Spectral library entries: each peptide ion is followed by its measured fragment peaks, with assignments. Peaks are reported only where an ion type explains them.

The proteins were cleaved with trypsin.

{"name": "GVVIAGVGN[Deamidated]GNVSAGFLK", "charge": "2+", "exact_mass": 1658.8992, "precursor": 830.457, "productMz": [120.081, 129.102, 130.086, 147.113, 157.097, 185.128, 185.165, 213.159, 214.117, 228.134, 242.149, 256.165, 260.196, 284.196, 285.156, 341.217, 341.255, 369.250, 412.294, 440.289, 464.286, 497.308, 535.321, 604.348, 622.353, 892.487, 1007.505, 1064.537, 1163.604, 1220.621, 1291.669, 1404.748], "y": [4, 29, 4, 16, 31, 4, 14, 5, 6, 25, 14, 100, 7, 5, 7, 19, 12, 22, 7, 7, 16, 18, 19, 6, 41, 31, 22, 99, 21, 64, 41, 5], "ion": ["Imm-F", "a2", "y1-NH3", "y1", "b2", "IA internal", "VI-CO internal", "VI internal", "NV internal", "AGV internal", "IAG internal", "b3", "y2", "VIA internal", "AGVG internal", "VIAG internal", "a4", "b4", "a5", "b5", "y4", "b6", "y5", "y6-H2O", "y6", "y9", "y10", "y11", "y12", "y13", "y14", "y15"]}
Estimated confidence: 0.99

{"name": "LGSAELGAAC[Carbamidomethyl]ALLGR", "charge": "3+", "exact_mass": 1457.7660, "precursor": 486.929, "productMz": [102.055, 133.043, 143.118, 171.113, 175.119, 232.140, 258.145, 345.227, 458.307, 529.346, 689.373, 760.413], "y": [21, 65, 12, 18, 72, 79, 14, 87, 100, 85, 83, 24], "ion": ["Imm-E", "Imm-C(cam)", "a2", "b2", "y1", "y2", "b3", "y3", "y4", "y5", "y6", "y7"]}
Estimated confidence: 0.99